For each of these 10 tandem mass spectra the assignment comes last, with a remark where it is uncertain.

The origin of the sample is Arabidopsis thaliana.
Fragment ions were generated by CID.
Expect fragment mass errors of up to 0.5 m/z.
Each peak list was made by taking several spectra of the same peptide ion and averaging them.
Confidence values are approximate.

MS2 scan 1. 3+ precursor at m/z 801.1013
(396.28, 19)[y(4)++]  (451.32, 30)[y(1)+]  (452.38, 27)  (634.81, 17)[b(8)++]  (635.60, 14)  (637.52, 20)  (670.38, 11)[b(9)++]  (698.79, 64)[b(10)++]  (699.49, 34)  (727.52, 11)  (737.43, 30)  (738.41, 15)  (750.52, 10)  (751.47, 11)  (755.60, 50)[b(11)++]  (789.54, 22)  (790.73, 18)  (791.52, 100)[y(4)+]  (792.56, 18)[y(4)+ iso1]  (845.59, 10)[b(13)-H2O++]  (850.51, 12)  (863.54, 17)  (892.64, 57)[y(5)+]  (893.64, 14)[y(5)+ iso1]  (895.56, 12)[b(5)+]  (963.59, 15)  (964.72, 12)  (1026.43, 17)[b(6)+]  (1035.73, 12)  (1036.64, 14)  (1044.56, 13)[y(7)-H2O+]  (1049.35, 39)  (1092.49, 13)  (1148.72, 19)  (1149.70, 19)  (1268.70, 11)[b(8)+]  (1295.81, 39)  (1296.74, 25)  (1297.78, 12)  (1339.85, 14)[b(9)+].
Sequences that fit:
* [+304.2054]-SLFNEMLEAGLTPNEK[+304.2054] | 0.90
Mods: an iTRAQ 8-plex tag on the N-terminus and an iTRAQ 8-plex tag on K16
Share of listed intensity explained: 50%
From protein: Pentatricopeptide repeat-containing protein At5g46580, chloroplastic (At5g46580, Q9LS25)

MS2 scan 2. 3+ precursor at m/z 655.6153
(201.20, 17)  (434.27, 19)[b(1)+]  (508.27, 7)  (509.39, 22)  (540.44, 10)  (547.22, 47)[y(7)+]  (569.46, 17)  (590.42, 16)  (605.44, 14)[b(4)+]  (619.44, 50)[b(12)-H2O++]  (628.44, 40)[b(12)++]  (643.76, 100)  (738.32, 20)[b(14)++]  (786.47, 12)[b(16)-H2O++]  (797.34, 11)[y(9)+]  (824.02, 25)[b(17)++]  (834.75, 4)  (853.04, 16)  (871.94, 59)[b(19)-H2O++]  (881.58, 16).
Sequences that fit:
* [+304.2054]-EGGGYGGGDGGSYGGGGGGW | 0.60

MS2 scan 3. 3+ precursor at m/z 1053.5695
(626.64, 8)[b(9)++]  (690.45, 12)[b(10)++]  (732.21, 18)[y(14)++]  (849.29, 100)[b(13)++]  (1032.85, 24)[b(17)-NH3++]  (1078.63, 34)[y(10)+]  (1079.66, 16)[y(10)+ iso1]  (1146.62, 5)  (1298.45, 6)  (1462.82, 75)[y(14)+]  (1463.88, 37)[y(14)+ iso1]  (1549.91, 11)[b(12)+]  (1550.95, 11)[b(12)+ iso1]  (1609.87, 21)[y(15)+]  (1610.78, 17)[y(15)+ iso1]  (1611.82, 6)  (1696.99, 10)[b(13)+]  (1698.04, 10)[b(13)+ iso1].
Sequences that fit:
* [+304.2054]-VLQGHIALDQAVFPEGTPGFVLDGFAR | 0.60

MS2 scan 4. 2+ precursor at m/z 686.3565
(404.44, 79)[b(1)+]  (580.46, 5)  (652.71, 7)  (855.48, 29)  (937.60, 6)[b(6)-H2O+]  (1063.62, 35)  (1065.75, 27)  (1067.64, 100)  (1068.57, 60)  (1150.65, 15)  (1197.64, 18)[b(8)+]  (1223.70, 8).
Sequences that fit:
* [+304.2054]-VN[+0.9840]GYSEIER | 0.90
Mods: an iTRAQ 8-plex tag on the N-terminus and deamidation on N2
Share of listed intensity explained: 26%
From protein: ATP synthase subunit b, chloroplastic (atpF, P56759)

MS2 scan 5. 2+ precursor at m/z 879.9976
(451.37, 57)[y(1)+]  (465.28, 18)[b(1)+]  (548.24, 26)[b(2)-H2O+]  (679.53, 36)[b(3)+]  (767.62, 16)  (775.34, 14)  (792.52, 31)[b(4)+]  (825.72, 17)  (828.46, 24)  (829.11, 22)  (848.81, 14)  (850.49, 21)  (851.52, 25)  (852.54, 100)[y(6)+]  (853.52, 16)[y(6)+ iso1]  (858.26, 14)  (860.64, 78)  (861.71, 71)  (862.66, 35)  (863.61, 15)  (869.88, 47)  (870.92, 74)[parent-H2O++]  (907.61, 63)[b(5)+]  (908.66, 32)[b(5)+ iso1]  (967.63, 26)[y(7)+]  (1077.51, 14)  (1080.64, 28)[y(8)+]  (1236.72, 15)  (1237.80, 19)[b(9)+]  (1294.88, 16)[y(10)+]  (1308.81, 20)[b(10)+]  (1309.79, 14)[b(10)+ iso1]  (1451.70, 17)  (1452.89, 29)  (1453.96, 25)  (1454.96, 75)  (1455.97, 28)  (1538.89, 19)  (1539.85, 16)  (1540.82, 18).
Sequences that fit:
* [+304.2054]-C[+57.0215]TLIDSTAAAK[+304.2054] | 0.99
Mods: an iTRAQ 8-plex tag on the N-terminus, carbamidomethylation on C1 and an iTRAQ 8-plex tag on K11
Share of listed intensity explained: 46%
From protein: Probable phosphoribosylformylglycinamidine synthase, chloroplastic/mitochondrial (At1g74260, Q9M8D3)

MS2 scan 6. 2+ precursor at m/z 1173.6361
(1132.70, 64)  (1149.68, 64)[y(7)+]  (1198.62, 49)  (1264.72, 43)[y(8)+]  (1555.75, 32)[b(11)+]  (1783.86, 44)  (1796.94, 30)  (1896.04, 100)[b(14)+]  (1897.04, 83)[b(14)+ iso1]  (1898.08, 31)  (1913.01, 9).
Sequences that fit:
* [+304.2054]-FVSESVEDQTEQVLK[+304.2054] | 0.90
Mods: an iTRAQ 8-plex tag on the N-terminus and an iTRAQ 8-plex tag on K15
Share of listed intensity explained: 59%
From protein: Reactive Intermediate Deaminase A, chloroplastic (RIDA, Q94JQ4)

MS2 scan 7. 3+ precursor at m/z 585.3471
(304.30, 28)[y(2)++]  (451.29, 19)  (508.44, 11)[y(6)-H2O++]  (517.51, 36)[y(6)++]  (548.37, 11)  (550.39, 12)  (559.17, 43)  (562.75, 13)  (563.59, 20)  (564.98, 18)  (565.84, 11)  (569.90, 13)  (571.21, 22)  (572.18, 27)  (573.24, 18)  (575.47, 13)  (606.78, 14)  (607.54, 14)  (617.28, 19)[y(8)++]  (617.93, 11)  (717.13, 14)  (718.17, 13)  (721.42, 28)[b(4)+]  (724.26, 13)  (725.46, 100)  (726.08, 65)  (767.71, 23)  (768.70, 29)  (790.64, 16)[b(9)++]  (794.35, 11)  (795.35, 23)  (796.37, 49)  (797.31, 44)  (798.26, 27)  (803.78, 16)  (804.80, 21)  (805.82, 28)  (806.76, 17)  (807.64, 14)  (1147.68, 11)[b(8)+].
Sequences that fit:
* [+304.2054]-SEAELLAEK[+304.2054]R | 0.95
Mods: an iTRAQ 8-plex tag on the N-terminus and an iTRAQ 8-plex tag on K9
Share of listed intensity explained: 16%
From protein: Malate dehydrogenase [NADP], chloroplastic (At5g58330, Q8H1E2)

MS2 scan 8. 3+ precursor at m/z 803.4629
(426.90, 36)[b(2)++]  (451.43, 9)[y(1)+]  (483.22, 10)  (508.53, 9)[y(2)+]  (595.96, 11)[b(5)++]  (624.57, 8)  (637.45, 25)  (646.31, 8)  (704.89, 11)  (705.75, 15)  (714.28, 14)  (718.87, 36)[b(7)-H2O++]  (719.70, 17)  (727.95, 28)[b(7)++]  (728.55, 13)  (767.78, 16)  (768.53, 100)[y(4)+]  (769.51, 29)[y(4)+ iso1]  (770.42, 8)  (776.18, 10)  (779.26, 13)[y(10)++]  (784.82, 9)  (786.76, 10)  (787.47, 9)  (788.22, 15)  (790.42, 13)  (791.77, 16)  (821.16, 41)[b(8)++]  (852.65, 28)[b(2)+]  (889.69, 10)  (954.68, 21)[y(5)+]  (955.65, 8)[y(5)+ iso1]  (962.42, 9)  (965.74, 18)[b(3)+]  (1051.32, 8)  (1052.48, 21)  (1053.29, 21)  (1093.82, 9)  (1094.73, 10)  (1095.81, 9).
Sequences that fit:
* [+304.2054]-K[+304.2054]DLPQTYWPYGK[+304.2054] | 0.99
Mods: an iTRAQ 8-plex tag on the N-terminus, an iTRAQ 8-plex tag on K1 and an iTRAQ 8-plex tag on K12
Share of listed intensity explained: 54%
From protein: GDSL esterase/lipase ESM1 (ESM1, Q9LJG3)

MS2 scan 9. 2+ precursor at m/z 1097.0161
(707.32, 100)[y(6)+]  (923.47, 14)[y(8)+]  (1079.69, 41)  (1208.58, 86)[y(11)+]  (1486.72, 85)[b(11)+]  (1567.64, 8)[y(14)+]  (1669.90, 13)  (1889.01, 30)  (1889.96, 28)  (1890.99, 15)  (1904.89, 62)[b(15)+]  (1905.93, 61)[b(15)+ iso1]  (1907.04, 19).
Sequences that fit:
* [+304.2054]-GYTEDDVVSTDFVGDNR | 0.90
Mods: an iTRAQ 8-plex tag on the N-terminus
Share of listed intensity explained: 74%

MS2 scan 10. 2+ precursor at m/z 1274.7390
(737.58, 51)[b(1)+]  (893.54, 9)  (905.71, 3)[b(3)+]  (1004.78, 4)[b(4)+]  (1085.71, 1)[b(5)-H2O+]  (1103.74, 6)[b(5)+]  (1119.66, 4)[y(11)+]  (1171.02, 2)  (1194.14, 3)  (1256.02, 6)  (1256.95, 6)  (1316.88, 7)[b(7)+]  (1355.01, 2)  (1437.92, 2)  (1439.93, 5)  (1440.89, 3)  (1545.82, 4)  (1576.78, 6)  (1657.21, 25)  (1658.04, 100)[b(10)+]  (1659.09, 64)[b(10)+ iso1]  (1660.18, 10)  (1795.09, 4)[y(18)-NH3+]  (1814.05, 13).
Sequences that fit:
* [+304.2054]-K[+304.2054]PAVVNVIIDPFAGAESGR | 0.90
Mods: an iTRAQ 8-plex tag on the N-terminus and an iTRAQ 8-plex tag on K1
Share of listed intensity explained: 71%
From protein: 2-hydroxyacyl-CoA lyase (HACL, Q9LF46)